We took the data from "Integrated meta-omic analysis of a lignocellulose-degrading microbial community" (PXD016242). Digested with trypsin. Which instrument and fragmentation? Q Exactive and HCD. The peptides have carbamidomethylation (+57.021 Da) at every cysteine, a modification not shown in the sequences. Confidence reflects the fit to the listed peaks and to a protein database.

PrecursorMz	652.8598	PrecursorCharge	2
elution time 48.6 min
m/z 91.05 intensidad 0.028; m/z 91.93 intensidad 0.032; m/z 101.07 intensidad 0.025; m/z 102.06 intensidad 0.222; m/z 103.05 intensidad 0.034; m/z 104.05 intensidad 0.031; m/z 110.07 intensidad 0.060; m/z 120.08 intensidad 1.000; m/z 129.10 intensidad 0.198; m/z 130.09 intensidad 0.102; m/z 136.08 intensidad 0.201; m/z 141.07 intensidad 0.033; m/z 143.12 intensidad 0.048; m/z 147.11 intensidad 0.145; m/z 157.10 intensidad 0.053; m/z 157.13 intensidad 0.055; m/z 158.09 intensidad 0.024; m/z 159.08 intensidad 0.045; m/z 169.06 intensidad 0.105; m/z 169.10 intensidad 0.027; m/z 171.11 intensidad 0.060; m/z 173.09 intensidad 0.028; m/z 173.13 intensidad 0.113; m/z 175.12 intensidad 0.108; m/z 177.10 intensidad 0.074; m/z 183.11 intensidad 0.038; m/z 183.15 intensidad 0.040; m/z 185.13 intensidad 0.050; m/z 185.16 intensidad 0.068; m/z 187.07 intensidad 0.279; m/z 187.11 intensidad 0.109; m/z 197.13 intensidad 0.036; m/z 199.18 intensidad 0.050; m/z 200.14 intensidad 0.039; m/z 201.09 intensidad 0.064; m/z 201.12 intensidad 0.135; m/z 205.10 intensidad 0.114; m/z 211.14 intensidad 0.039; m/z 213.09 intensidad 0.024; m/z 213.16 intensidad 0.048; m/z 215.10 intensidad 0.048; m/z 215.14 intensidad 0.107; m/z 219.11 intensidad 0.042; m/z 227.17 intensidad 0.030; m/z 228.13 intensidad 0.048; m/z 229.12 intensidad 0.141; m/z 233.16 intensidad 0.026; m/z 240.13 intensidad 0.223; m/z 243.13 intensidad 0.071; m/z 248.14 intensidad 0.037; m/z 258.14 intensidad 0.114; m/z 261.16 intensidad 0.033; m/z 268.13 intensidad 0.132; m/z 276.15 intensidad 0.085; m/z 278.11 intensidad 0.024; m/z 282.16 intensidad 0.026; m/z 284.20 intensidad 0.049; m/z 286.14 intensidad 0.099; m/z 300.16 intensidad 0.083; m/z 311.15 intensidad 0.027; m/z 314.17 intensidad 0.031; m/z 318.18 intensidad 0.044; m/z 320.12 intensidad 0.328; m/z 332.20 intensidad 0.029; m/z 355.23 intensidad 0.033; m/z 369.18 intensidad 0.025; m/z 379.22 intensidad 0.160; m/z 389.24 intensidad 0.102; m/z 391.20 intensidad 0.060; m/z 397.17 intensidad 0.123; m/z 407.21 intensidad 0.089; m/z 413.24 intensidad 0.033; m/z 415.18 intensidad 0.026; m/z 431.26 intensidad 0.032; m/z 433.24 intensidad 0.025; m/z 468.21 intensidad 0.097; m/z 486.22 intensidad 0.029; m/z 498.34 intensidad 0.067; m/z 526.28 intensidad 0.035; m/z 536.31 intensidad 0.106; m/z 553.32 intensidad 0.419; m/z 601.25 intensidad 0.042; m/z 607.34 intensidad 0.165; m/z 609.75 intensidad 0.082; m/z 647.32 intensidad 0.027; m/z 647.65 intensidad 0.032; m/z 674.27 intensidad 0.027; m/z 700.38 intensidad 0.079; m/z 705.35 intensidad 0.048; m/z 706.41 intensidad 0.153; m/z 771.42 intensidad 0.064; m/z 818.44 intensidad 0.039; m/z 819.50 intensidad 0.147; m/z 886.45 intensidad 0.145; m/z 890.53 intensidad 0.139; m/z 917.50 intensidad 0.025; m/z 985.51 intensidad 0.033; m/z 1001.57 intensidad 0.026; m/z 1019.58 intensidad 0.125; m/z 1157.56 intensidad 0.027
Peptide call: EGVEALVAFLEK
Confidence: 99%
PTMs: none; Formula: C60H97N13O19; Backbone bonds with an ion: 10 of 11; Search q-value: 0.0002; Protein match: Phosphoserine aminotransferase (serC, F4LS98); Location: 345-356; Neutral mass: 1303.705 Da
Annotation:
m/z 147.11: y1
m/z 276.15: y2
m/z 389.24: y3
m/z 536.31: y4
m/z 607.34: y5
m/z 706.41: y6
m/z 819.50: y7
m/z 890.53: y8
m/z 1019.58: y9
m/z 187.07: b2
m/z 286.14: b3
m/z 415.18: b4
m/z 486.22: b5
m/z 129.10: y1-H2O
m/z 130.09: y1-NH3
m/z 1001.57: y9-H2O
m/z 169.06: b2-H2O
m/z 268.13: b3-H2O
m/z 397.17: b4-H2O
m/z 468.21: b5-H2O
m/z 102.06: a1
m/z 159.08: a2
m/z 258.14: a3
m/z 143.12: internal VA-CO
m/z 157.10: internal GV
m/z 157.13: internal AL-CO
m/z 171.11: internal VA
m/z 173.09: internal EA-CO
m/z 185.13: internal AL
m/z 185.16: internal LV-CO
m/z 201.09: internal EA
m/z 201.12: internal VE-CO
m/z 213.16: internal LV
m/z 215.14: internal LE-CO
m/z 219.11: internal AF
m/z 229.12: internal VE
m/z 233.16: internal FL-CO
m/z 243.13: internal LE
m/z 261.16: internal FL
m/z 284.20: internal ALV
m/z 300.16: internal VEA
m/z 314.17: internal EAL
m/z 318.18: internal VAF
m/z 332.20: internal AFL
m/z 355.23: internal ALVA
m/z 413.24: internal VEAL
m/z 431.26: internal LVAF
m/z 120.08: imm. F